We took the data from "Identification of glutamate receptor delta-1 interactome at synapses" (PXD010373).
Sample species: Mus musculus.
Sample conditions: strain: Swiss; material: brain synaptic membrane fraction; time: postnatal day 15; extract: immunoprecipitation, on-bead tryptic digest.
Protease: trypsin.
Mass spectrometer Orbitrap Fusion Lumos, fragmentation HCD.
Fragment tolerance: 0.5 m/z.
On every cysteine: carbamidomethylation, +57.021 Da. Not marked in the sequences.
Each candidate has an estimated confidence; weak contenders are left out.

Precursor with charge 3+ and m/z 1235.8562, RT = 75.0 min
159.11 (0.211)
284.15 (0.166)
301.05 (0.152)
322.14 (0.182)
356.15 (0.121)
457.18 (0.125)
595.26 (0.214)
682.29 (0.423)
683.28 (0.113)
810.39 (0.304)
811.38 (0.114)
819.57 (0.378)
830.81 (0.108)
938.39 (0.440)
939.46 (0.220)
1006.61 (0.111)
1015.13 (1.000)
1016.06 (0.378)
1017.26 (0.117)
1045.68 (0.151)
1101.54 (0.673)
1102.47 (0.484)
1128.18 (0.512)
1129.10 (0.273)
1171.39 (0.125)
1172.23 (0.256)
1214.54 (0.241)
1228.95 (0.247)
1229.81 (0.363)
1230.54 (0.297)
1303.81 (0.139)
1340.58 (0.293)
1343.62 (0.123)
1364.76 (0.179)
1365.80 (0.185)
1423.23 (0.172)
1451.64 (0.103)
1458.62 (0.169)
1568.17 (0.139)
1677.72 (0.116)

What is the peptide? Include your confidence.
  WNSNDLMDKMESPEPEESQDEIYQQSGSEFR	0.99

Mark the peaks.
imm(W) at 159.11, b2-NH3 at 284.15, b2 at 301.05, y2 at 322.14, y5 at 595.26, y6 at 682.29, y6 isotope at 683.28, y7 at 810.39, y7 isotope at 811.38, y8 at 938.39, y8 isotope at 939.46, y17^2 at 1015.13, y9 at 1101.54, y9 isotope at 1102.47, y19^2 at 1128.18, y20^2 at 1171.39, y10 at 1214.54, prec-H2O^3 at 1229.81, y11 at 1343.62, y23^2 at 1365.80, y24^2 at 1423.23, b12 at 1451.64, y12 at 1458.62, b14 at 1677.72